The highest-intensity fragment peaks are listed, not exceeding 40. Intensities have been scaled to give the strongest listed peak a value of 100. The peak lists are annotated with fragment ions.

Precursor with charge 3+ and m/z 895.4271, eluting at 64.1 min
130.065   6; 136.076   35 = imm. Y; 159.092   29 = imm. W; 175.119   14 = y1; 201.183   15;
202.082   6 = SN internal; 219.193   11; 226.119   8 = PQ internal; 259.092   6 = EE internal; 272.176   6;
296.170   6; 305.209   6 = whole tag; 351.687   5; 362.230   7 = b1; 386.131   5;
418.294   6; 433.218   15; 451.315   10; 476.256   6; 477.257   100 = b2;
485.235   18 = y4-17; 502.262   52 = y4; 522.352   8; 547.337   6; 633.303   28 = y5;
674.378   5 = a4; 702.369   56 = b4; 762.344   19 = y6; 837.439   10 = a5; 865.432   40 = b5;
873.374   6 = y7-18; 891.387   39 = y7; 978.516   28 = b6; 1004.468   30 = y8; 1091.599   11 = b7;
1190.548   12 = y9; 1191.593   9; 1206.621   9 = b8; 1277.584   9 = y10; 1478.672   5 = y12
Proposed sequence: [+304.2054]-GDPQYLLDSNSWIEEMPSE[+14.0157]R - 85%
Modifications: an iTRAQ 8-plex tag on the N-terminus and methylation on E19; Calculated mass: 2683.2743 Da

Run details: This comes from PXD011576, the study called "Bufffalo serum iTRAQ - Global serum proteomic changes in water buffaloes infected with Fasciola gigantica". The sample originates from Bos taurus. Proteolysis: trypsin. Acquisition details: instrument LTQ Orbitrap, fragmentation HCD.